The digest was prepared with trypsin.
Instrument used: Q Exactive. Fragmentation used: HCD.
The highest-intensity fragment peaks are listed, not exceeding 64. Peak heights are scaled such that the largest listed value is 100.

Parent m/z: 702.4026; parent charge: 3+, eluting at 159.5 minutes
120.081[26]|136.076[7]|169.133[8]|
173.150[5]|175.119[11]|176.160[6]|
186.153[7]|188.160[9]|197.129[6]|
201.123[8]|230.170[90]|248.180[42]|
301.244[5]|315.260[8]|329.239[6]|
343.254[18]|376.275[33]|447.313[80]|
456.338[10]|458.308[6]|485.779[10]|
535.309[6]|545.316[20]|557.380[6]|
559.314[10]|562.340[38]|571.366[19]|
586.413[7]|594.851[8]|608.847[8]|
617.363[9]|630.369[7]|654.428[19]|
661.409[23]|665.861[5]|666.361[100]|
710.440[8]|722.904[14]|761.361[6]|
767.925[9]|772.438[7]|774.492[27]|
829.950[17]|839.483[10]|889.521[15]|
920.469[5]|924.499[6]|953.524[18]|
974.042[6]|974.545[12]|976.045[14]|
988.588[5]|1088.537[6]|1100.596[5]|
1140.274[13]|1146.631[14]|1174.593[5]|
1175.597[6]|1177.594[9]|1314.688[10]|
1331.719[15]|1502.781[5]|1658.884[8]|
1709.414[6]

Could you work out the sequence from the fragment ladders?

Charge 3+ and m/z 702.4026 put the neutral mass of the precursor at 2104.186 Da.

y ladder (C-terminus first), start = water + proton (19.018):
y1 376.275: +357.257 = K(+229.16)
y2 447.313: +71.038 = A
y3 562.340: +115.027 = D
y4 661.409: +99.069 = V
y5 774.492: +113.083 = L/I
y6 889.521: +115.029 = D
y7 988.588: +99.067 = V
Gap between the last y ion and the whole peptide (MH+): 1116.61 = an open gap

b series from the N-terminal end, starting value H+ (1.007):
b1 343.254: +342.247 = L/I with the terminal +229.16
b2 456.338: +113.084 = L/I
b3 571.366: +115.028 = D
b 1331.719: +760.353 = an open gap
b 1658.884: +327.165 = an open gap
From: last b ion; to: whole peptide (MH+ - H2O); difference: 428.30 = a gap that fits A + K(+229.16) (order open)

Across the two ladders, b 571.366 to the complement of y 988.588: 546.25 = an open gap

These steps get as far as (+229.16)-LLD<546.25>VDLVDAK(+229.16), leaving the gaps open. L is written for L/I.

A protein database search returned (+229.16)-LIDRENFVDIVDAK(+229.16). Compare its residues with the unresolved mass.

546.25: RENF, 546.255 by calculation
Peptide mass: 2104.193 Da (calculated).

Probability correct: 99%
Assignments: b9^2 (666.361); tag ion (230.170); y2 (447.313); y3 (562.340); y1 (376.275); y5 (774.492); immonium F (120.081); y4 (661.409); y3-NH3 (545.316); b3 (571.366); b1 (343.254); b6-NH3 (953.524); b12^2 (829.950); y6 (889.521); b9 (1331.719); b10^2 (722.904); b7^2 (559.314); b5-NH3 (839.483); b2 (456.338); b6^2 (485.779); b9-NH3 (1314.688); y11^2 (767.925); a1 (315.260); b8^2 (608.847); b12 (1658.884); b4-NH3 (710.440); b11^2 (772.438); b7-NH3 (1100.596); y7 (988.588)